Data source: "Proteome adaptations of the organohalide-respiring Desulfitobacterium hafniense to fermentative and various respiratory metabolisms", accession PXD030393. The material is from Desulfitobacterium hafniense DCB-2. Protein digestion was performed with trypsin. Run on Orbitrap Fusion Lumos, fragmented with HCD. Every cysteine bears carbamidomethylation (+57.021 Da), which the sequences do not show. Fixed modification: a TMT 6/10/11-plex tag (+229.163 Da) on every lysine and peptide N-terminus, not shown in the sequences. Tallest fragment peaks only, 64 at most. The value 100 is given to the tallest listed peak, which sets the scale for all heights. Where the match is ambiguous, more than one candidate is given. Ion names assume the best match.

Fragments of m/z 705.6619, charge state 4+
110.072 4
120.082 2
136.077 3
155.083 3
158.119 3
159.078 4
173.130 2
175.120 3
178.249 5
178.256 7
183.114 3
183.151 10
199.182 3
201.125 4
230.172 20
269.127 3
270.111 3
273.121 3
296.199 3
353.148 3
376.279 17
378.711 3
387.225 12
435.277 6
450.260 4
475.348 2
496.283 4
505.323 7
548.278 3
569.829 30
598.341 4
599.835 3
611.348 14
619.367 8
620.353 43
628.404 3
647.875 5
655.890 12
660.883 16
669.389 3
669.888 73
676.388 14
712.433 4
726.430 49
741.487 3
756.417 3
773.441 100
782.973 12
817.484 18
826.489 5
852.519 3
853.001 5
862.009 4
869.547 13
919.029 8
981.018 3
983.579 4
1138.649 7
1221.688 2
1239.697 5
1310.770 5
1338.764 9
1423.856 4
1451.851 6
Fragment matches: 773.441 y5 | 669.888 b10++ | 726.430 b11++ | 620.353 b9++ | 569.829 b8++ | 230.172 cleaved tag | 817.484 b13-H2O++ | 376.279 y1 | 660.883 b10-H2O++ | 676.388 y4 | 611.348 b9-H2O++ | 869.547 b5 | 387.225 y5++ | 782.973 b12++ | 1338.764 b10 | 919.029 b15++ | 619.367 y3 | 1138.649 b8 | 505.323 y2 | 1451.851 b11 | 435.277 b5++ | 1239.697 b9 | 826.489 b13++ | 1310.770 a10 | 853.001 b14-H2O++ | 1423.856 a11 | 159.078 internal-SA | 983.579 y7 | 201.125 internal-TV | 862.009 b14++ | 273.121 internal-SAN | 183.114 internal-TV-H2O | 756.417 y5-NH3 | 155.083 internal-PG | 628.404 b3 | 270.111 internal-PGD | 852.519 b5-NH3 | 269.127 internal-PGN | 378.711 y5-NH3++ | 741.487 b4 | 1221.688 b9-H2O | 173.130 internal-TV-CO
Rank 1: RIEIQPGDTVIISANPIPGNEK (very high)
Mods: only the fixed ones | Elemental formula: C119[13C]8H213N31[15N]2O38 | Precursor error: +8.0 ppm | Cleavages seen: 16 of 21 | Taxon: Desulfitobacterium hafniense | Measured neutral mass: 2818.618 Da